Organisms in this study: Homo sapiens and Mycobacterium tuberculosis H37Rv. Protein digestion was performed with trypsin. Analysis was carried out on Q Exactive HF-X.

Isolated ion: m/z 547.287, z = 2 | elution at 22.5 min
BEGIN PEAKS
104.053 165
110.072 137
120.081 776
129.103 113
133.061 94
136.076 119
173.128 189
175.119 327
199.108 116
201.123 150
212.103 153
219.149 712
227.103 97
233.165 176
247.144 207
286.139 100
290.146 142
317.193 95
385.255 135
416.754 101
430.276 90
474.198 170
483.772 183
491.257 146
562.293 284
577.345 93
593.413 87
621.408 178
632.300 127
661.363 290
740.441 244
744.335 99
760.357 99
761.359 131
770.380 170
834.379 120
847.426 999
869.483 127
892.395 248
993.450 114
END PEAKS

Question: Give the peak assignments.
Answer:
y1 +R	175.119
y5	491.257
y6 +A	562.293
y7 +V	661.363
y9 +GE	847.426
b2 +FV	247.144
a2	219.149
int VGE	286.139
Imm-F	120.081

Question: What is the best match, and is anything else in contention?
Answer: FVGEVAASSAR
Confidence in the match: 99%

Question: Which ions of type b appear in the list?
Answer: b2.

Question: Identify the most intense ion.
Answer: Identity of m/z 847.426: y9 - the last 9 residues (GEVAASSAR), charge 1+.